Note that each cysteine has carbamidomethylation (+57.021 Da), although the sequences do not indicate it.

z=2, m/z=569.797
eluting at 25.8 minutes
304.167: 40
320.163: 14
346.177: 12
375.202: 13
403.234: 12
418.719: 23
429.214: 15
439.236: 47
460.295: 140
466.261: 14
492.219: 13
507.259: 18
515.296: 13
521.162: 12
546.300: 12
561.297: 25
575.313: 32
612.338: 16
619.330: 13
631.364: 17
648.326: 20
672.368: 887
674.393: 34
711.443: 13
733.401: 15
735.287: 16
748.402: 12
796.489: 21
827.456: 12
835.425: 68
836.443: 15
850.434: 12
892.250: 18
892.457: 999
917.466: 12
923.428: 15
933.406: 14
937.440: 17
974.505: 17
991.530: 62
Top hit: FVGYPDALTR
Probability: 99%
Runners-up: -
Calculated mass: 1137.5819 Da
Matched intensity: 81%
Cleavages seen: 6 of 9
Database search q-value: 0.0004
Precursor neutral mass: 1137.579 Da
Order not shown by the fragments: A7-R10
Fragment matches: 892.46 [y8]; 672.37 [y6]; 460.30 [y4]; 835.43 [y7]; 991.53 [y9]; 304.17 [b3]; 575.31 [y5]; 974.51 [y9-NH3]; 320.16 [int(VGY)]

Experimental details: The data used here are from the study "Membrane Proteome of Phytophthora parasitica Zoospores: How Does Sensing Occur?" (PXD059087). The specimen is from Phytophthora nicotianae. Experimental condition: material: zoospore flagella membrane fraction; time: zoospore stage; medium: V8 liquid medium, then 2% water agar for 7 days, zoospores released in water; extract: membrane-enriched (Mem-PER), SDS-PAGE gel band in-gel tryptic digest. Protease for the digest: trypsin. Data were collected on timsTOF Pro.